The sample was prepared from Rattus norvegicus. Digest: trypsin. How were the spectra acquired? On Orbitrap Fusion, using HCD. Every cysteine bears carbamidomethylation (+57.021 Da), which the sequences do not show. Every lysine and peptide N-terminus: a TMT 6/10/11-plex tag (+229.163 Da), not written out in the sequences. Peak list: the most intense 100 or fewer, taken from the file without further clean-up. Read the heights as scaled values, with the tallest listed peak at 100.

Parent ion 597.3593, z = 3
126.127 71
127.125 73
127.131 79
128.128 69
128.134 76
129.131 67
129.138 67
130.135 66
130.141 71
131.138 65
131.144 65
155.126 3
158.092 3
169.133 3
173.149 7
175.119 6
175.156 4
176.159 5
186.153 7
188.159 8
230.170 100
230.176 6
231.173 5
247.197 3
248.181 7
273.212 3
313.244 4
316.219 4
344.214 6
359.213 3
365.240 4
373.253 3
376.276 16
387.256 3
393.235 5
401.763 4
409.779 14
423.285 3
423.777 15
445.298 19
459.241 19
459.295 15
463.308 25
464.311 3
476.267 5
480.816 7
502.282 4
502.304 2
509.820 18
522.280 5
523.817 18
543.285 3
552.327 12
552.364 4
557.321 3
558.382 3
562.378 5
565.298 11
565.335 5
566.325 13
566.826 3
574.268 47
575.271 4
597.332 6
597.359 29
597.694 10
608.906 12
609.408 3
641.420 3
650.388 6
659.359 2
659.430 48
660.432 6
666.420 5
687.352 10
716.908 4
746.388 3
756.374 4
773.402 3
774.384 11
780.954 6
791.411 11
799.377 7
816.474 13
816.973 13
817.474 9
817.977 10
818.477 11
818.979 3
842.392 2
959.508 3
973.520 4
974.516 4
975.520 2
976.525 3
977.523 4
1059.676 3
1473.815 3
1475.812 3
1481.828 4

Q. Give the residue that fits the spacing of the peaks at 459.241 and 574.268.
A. The gap is 115.027, which matches aspartate (D), residue mass 115.027.

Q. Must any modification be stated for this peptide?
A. No, none to report.

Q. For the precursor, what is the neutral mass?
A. Using (m/z − 1.00728) × 3, the mass is 1789.056 Da.

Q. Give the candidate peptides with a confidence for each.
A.
* NDDLSKPVSK (0.99)

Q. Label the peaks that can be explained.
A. reporter ion = 126.127 | reporter ion = 127.125 | reporter ion = 127.131 | reporter ion = 128.128 | reporter ion = 128.134 | reporter ion = 129.131 | reporter ion = 129.138 | reporter ion = 130.135 | reporter ion = 130.141 | reporter ion = 131.138 | reporter ion = 131.144 | intact tag = 230.170 | intact tag iso1 = 231.173 | a1 = 316.219 | b1 = 344.214 | y1 = 376.276 | y2-H2O = 445.298 | b2 = 459.241 | y2 = 463.308 | y2 iso1 = 464.311 | y6^2 = 552.364 | b6-H2O^2 = 557.321 | internal LSK = 558.382 | y3 = 562.378 | b6^2 = 566.325 | b6^2 iso1 = 566.826 | b3 = 574.268 | b3 iso1 = 575.271 | precursor^3 = 597.359 | precursor^3 iso1 = 597.694 | y7^2 = 608.906 | y7^2 iso1 = 609.408 | y4-H2O = 641.420 | a4 = 659.359 | y4 = 659.430 | y4 iso1 = 660.432 | y8^2 = 666.420 | b4 = 687.352 | a5 = 746.388 | b5-H2O = 756.374 | b5 = 774.384

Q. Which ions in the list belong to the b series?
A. b1, b2, b3, b4, b5 and b6.

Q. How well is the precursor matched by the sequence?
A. The deviation from the calculated m/z of 597.3591 is +0.4 ppm.